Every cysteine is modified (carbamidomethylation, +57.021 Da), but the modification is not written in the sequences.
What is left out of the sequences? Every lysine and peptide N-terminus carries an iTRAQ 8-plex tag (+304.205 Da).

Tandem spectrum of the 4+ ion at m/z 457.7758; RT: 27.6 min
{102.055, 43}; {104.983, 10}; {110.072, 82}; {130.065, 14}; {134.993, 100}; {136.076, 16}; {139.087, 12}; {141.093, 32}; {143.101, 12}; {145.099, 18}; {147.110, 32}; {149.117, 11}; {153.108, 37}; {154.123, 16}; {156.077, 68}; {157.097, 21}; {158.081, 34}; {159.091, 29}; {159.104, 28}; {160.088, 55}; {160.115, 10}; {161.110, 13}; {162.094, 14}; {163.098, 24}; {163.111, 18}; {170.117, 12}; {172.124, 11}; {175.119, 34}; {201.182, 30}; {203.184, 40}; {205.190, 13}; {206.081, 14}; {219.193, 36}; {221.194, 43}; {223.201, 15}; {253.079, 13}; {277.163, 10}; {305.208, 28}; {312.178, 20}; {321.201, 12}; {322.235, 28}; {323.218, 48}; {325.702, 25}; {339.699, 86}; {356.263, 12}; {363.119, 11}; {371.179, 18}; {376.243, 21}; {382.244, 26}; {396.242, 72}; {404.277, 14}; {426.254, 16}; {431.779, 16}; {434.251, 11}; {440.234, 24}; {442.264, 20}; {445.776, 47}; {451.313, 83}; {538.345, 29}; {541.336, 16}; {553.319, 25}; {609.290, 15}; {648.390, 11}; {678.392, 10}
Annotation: 339.699 is b3++, 451.313 is y1+, 110.072 is imm H, 396.242 is b4++, 445.776 is b5++, 102.055 is imm E, 538.345 is y2+, 305.208 is intact tag, 442.264 is b1+, 541.336 is b2+, 678.392 is b3+
Best hit: HVHIVIGETSK
Probability: 99%
PTMs: only the fixed ones; Elemental formula: C68[13C]14H138N22[15N]2O22; Measured neutral mass: 1827.074 Da; Residues whose order the peaks leave open: I6-T9

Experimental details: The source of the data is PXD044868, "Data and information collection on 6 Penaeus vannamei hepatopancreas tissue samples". This one is from Penaeus vannamei. Conditions of this sample: material: hepatopancreas; treatment: white spot syndrome virus infection; time: 12 h post infection. Proteins were digested with trypsin. Data acquired on Q Exactive HF.